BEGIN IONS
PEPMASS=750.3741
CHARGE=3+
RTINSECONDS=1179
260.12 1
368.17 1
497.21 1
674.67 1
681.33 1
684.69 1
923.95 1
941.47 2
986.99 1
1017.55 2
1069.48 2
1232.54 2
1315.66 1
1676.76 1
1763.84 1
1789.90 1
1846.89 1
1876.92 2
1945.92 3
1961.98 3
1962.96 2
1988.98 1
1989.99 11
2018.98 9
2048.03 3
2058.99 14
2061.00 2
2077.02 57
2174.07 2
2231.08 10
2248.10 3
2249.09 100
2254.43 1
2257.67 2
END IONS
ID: VMHEALHNHYTQKSLSLSPG (secure, 99%)
Precursor error: -2.4 ppm
Matched intensity: 87%
Bond coverage: 12 of 19
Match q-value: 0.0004
Neutral mass: 2248.100 Da
Residues the ladder does not order: V1-M2, A5-L6, H7-H9, T11-S14
Ions assigned:
- y3, 260.12
- y10, 1017.55
- y17^2+, 941.47
- y18, 2018.98
- b3, 368.17
- b4, 497.21
- b6, 681.33
- b9, 1069.48
- b10, 1232.54
- b14, 1676.76
- b15, 1789.90
- b16, 1876.92
- b17, 1989.99
- b18, 2077.02
- b19, 2174.07
- b17-NH3^2+, 986.99
- b18-H2O, 2058.99
- a17, 1961.98
- p, 2249.09
- a17 isotope, 1962.96

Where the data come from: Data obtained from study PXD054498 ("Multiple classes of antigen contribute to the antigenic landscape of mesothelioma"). This one is from Homo sapiens. Recorded for this sample: material: pleural effusion cells; clinical group: epithelioid malignant pleural mesothelioma; extract: HLA class I peptides (W6/32 immunoprecipitation). The peptides went into the measurement without being digested by a protease. Mass spectrometer: Bruker Daltonics timsTOF series.